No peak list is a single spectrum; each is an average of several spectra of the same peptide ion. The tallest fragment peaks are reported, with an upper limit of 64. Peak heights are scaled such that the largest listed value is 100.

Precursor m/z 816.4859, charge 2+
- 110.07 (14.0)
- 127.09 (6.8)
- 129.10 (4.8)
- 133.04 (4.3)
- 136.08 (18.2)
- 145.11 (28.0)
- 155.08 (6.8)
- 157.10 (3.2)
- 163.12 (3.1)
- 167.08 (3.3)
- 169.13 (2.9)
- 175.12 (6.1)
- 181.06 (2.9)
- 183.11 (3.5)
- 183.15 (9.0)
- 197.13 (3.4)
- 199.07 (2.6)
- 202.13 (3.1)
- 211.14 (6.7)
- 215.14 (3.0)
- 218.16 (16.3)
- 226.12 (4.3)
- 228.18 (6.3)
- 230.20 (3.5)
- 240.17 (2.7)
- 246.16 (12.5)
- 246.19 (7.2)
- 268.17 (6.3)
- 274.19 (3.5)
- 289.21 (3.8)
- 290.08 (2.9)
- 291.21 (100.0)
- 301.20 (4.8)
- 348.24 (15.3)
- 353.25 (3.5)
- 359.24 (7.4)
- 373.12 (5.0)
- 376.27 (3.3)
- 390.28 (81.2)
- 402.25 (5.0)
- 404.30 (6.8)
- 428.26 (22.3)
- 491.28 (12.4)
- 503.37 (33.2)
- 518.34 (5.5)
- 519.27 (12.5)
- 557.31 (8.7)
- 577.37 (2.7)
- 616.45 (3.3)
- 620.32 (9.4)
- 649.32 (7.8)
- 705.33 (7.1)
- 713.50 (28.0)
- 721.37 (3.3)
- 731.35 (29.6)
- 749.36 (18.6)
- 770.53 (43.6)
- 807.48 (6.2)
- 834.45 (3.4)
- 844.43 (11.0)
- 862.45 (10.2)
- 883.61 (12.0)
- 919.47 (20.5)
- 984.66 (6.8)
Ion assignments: 291.21 y1 | 390.28 y2 | 503.37 y3 | 616.45 y4 | 713.50 y5 | 770.53 y6 | 883.61 y7 | 984.66 y8 | 246.16 b1 | 359.24 b2 | 519.27 b3 | 749.36 b5 | 862.45 b6 | 919.47 b7 | 274.19 y1-NH3 | 731.35 b5-H2O | 844.43 b6-H2O | 218.16 a1 | 491.28 a3 | 721.37 a5 | 834.45 a6 | 807.48 prec-H2O++ | 127.09 internal GP-CO | 155.08 internal GP | 183.15 internal PL-CO | 197.13 internal TL-H2O | 211.14 internal PL | 215.14 internal TL | 268.17 internal LGP | 290.08 internal C[+57.0215]E | 133.04 immonium C(cam) | 145.11 tag ion
Best match: [+144.1021]-TLC[+57.0215]ETLGPLIVK[+144.1021]
Reliability: confident, 99%
Molecular formula: C68[13C]6H130N16[15N]2O20S; Monoisotopic mass: 1630.9571 Da; Bond coverage: 11 of 11

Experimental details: The sample is from Plasmodium falciparum. MS/MS fragmentation: HCD.